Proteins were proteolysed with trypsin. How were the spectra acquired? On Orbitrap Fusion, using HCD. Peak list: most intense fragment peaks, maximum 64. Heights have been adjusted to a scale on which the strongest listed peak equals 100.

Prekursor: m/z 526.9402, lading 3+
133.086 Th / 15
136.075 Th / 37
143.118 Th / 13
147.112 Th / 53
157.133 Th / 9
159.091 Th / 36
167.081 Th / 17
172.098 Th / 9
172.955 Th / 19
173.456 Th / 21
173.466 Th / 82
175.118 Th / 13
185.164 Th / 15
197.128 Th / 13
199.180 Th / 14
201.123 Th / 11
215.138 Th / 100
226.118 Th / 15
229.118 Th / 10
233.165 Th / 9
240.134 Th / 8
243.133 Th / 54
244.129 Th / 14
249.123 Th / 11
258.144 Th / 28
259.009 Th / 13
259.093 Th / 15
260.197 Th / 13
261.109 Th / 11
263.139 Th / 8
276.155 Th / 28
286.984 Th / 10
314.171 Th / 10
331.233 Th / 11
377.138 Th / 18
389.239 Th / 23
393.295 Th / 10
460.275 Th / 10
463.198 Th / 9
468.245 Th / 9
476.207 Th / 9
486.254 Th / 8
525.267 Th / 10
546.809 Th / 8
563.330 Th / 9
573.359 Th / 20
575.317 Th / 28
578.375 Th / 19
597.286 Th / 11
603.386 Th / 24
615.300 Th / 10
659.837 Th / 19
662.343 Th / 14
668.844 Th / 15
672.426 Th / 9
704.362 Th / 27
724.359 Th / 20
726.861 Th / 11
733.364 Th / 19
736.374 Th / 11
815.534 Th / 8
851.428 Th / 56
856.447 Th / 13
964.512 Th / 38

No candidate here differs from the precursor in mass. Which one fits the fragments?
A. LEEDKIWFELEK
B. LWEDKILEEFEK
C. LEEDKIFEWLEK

C fits best.

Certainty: secure
Identified fragments: 147.112 is y1+, 159.091 is Imm-W, 215.138 is a2+, 243.133 is b2+, 244.129 is internal DK, 258.144 is y2-H2O+, 259.093 is internal EE, 276.155 is y2+, 389.239 is y3+, 463.198 is internal FEW, 486.254 is internal EDKI, 546.809 is y8++, 575.317 is y4+, 597.286 is b5-H2O+, 615.300 is b5+, 659.837 is y10-H2O++, 668.844 is y10++, 704.362 is y5+, 724.359 is y11-H2O++, 733.364 is y11++, 851.428 is y6+, 964.512 is y7+